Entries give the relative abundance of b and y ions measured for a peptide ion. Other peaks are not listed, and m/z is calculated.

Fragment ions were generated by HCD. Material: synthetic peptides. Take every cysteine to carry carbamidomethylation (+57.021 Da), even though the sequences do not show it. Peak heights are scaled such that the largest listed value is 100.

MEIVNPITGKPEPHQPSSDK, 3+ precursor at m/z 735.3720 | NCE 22
261.090 51 b_2
374.174 38 b_3
448.217 10 y_8^2
473.243 20 b_4
533.257 5 y_5
561.265 9 y_10^2
587.286 16 b_5
653.823 7 y_12^2
704.347 10 y_13^2
809.415 100 y_15^2
866.437 78 y_16^2
915.971 52 y_17^2
972.513 49 y_18^2
1029.502 4 b_19^2
1037.034 17 y_19^2
1121.522 6 y_10

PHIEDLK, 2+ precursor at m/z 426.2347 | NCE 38
147.113 58 y_1
235.119 100 b_2
260.197 62 y_2
296.640 1 b_5^2
348.203 10 b_3
375.224 10 y_3
377.708 11 y_6^2
477.246 4 b_4
504.266 13 y_4
592.273 14 b_5
617.350 17 y_5
754.409 7 y_6

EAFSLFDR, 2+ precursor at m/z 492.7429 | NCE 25
175.119 11 y_1
201.087 24 b_2
275.653 2 y_4^2
290.146 18 y_2
319.169 3 y_5^2
348.155 4 b_3
392.703 22 y_6^2
428.222 1 y_7^2
435.187 1 b_4
437.214 100 y_3
548.271 1 b_5
550.298 55 y_4
637.330 81 y_5
695.340 1 b_6
784.399 38 y_6
810.367 1 b_7
855.436 3 y_7

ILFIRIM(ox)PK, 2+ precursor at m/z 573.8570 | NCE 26
147.113 13 y_1
227.175 58 b_2
244.166 70 y_2
374.244 9 b_3
391.201 6 y_3
452.278 5 b_7^2
460.773 56 y_7^2
504.285 5 y_4
517.315 58 y_8^2
643.429 6 b_5
660.386 13 y_5
756.513 7 b_6
773.470 22 y_6
903.548 88 b_7
920.539 100 y_7
1033.623 14 y_8

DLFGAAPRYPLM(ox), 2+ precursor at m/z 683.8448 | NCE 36
166.053 39 y_1
229.118 61 b_2
279.137 7 y_2
376.187 24 b_3
376.190 24 y_3
396.707 6 y_6^2
432.226 2 y_7^2
433.208 14 b_4
504.245 10 b_5
539.253 5 y_4
575.282 4 b_6
626.331 1 y_11^2
695.354 3 y_5
792.407 100 y_6
828.436 4 b_8
863.444 38 y_7
934.482 15 y_8
991.500 47 b_9
991.503 47 y_9
1138.571 7 y_10
1201.636 3 b_11

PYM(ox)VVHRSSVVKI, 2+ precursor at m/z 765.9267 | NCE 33
260.197 100 y_2
261.123 52 b_2
408.159 65 b_3
507.227 28 b_4
537.263 46 b_9^2
586.798 36 b_10^2
636.332 63 b_11^2
700.379 57 b_12^2
925.558 57 y_8
1024.626 38 y_9
1271.656 35 b_11

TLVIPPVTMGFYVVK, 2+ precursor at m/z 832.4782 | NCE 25
147.113 2 y_1
215.139 18 b_2
246.181 1 y_2
314.207 58 b_3
427.292 15 b_4
524.344 1 b_5
570.810 2 y_10^2
619.336 100 y_11^2
675.878 6 y_12^2
712.403 1 y_6
843.443 1 y_7
944.491 2 y_8
1140.612 8 y_10
1237.665 95 y_11
1350.749 7 y_12
1449.817 3 y_13

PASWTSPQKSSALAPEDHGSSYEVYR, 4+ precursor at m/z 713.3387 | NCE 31
169.097 49 b_2
175.119 11 y_1
256.129 24 b_3
338.182 5 y_2
437.251 6 y_3
442.208 5 b_4
535.767 3 b_10^2
543.256 6 b_5
549.254 22 y_9^2
566.293 3 y_4
579.283 3 b_11^2
594.276 5 y_16^3
606.768 16 y_10^2
630.288 11 b_6
665.985 8 y_18^3
706.862 6 b_14^2
719.815 100 y_12^2
729.357 9 y_5
741.022 27 y_20^3
755.334 34 y_13^2
770.033 14 y_21^3
803.715 16 y_22^3
811.876 20 y_14^2
816.389 12 y_6
838.391 4 b_24^3
847.394 18 y_15^2
855.400 9 b_8
865.742 21 y_23^3
890.910 23 y_16^2
894.753 70 y_24^3
903.421 13 y_7
918.432 45 y_25^3
934.427 31 y_17^2
960.442 37 y_8
998.474 15 y_18^2
1097.501 10 y_9
1111.030 10 y_20^2
1205.069 5 y_22^2
1212.528 6 y_10
1438.623 24 y_12
1509.661 5 y_13

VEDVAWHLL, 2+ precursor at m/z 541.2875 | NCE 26
132.102 10 y_1
229.118 58 b_2
245.186 5 y_2
344.145 34 b_3
369.719 1 y_6^2
382.245 23 y_3
419.198 4 b_7^2
443.214 6 b_4
475.740 2 b_8^2
491.753 2 y_8^2
514.251 4 b_5
568.324 19 y_4
639.361 40 y_5
700.330 1 b_6
738.430 16 y_6
837.389 4 b_7
853.457 100 y_7
982.499 31 y_8

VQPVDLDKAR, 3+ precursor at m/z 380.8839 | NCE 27
175.119 6 y_1
187.629 1 y_3^2
228.134 23 b_2
245.143 1 y_4^2
246.156 4 y_2
301.685 5 y_5^2
359.198 13 y_6^2
374.251 19 y_3
408.732 13 y_7^2
448.248 2 b_8^2
457.259 100 y_8^2
489.278 16 y_4
602.362 18 y_5
717.389 81 y_6
816.457 28 y_7